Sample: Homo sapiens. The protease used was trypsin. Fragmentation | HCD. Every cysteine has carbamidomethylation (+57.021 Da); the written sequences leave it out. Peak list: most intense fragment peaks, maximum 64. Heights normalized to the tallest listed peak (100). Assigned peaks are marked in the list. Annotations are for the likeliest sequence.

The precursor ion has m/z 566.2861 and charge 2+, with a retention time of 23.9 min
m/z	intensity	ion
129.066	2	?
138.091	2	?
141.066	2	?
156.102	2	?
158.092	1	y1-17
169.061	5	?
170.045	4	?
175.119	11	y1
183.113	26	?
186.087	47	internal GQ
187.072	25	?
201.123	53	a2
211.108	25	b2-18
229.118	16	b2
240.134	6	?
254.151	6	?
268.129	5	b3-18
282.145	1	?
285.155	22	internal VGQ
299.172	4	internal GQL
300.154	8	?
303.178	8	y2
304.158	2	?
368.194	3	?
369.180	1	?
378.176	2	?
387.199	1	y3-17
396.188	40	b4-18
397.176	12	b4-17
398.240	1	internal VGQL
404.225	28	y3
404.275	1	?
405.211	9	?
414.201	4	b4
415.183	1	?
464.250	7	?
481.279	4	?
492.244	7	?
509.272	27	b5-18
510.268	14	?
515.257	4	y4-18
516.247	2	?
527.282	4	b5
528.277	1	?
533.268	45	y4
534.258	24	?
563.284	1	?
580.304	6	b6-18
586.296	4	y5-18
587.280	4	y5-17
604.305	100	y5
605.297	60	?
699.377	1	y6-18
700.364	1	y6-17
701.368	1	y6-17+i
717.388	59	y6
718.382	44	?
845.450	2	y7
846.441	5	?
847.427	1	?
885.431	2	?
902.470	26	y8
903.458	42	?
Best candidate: EVGQLAETQR isolated at M+1, very likely, 90%
Modifications: none
Chemical formula: C46H79N15O18
Monoisotopic mass: 1129.5728 Da
Explained intensity: 64%
Protein match: Progonadoliberin-1 (GNRH1, P01148)
Position in protein: 51-60
Neutral mass: 1130.558 Da (M+1 peak)
Order not fixed by the main ion series: E1-V2